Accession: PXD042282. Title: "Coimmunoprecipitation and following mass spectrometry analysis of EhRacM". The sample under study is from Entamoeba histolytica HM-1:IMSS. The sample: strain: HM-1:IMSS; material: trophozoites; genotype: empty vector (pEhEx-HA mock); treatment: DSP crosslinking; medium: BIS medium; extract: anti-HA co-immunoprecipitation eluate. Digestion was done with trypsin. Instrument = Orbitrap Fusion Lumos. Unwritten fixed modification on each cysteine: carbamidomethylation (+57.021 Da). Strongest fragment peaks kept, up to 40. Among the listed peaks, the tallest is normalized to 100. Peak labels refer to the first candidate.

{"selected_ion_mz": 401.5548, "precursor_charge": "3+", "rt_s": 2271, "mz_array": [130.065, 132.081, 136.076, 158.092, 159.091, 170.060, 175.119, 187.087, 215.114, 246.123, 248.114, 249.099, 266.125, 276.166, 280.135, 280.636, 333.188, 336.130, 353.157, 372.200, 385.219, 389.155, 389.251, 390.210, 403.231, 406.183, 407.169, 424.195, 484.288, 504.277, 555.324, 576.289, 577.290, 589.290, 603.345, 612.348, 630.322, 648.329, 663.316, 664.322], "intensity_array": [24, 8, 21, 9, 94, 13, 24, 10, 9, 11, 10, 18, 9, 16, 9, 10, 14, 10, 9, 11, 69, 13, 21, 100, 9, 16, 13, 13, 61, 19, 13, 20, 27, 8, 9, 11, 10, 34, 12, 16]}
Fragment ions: 385.219 is b3+, 484.288 is b4+, 648.329 is y6+, 175.119 is y1+, 389.251 is y3+, 504.277 is y4+, 276.166 is y2+, 555.324 is b5+, 612.348 is b6+, 630.322 is y6-H2O+, 158.092 is y1-NH3+
Top hit: RLDVAGSDITR (confident, 99%)
PTMs: none; Intensity explained: 34%; Cleavages seen: 8 of 10; Stretches of unproven order: R1-D3
Likely co-fragmented peptide: QHSAISWGTGR [z=3] - 266.125 is b2+, 333.188 is y3+, 353.157 is b3+, 390.210 is y4+, 424.195 is b4+, 576.289 is y5+, 663.316 is y6+